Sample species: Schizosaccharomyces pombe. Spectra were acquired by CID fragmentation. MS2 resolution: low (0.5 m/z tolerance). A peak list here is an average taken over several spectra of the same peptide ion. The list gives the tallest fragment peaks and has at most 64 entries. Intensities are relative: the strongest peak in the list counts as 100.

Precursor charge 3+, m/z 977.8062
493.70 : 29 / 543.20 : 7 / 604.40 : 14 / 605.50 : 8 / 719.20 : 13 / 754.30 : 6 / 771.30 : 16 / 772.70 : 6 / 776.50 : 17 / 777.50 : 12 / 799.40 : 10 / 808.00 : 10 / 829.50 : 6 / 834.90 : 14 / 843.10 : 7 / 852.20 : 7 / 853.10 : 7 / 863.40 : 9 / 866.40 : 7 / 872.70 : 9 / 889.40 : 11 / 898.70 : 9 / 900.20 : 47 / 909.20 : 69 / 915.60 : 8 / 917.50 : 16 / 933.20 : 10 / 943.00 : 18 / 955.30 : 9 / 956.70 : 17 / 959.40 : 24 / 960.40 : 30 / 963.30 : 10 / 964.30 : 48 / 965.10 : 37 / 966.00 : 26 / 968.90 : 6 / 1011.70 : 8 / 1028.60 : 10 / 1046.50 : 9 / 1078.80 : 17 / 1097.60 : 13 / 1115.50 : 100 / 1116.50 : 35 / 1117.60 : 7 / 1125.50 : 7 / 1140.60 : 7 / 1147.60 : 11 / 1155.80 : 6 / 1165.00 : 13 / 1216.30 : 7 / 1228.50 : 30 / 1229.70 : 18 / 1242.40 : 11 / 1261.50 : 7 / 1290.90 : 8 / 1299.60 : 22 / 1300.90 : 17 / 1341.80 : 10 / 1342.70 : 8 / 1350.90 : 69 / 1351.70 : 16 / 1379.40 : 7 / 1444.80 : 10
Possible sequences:
- DEKPDNTDVEFQTIAIEPLGDC[+57.0215]IVGR, confident, 99%
Theoretical neutral mass: 2930.3968 Da
Bonds covered: 12 of 25
Organism: Schizosaccharomyces pombe
Residues whose order the peaks leave open: D1-V9, E10-I14, C22-I23
Ion assignments: y10 = 1115.50 | b16^2 = 909.20 | b24^2 = 1350.90 | y10 M+1 = 1116.50 | y11 = 1228.50 | y9^2 = 493.70 | y17^2 = 959.40 | y12 = 1299.60 | y11 M+1 = 1229.70 | b23^2 = 1300.90 | y7 = 776.50 | b19^2 = 1078.80 | y5 = 604.40 | b21^2 or y21-18^2 = 1165.00 | y6 = 719.20 | y8 = 889.40 | b24-18^2 = 1341.80 | b14-18^2 = 808.00 | b15^2 = 852.20 | b10-18 = 1125.50 | b25^2 = 1379.40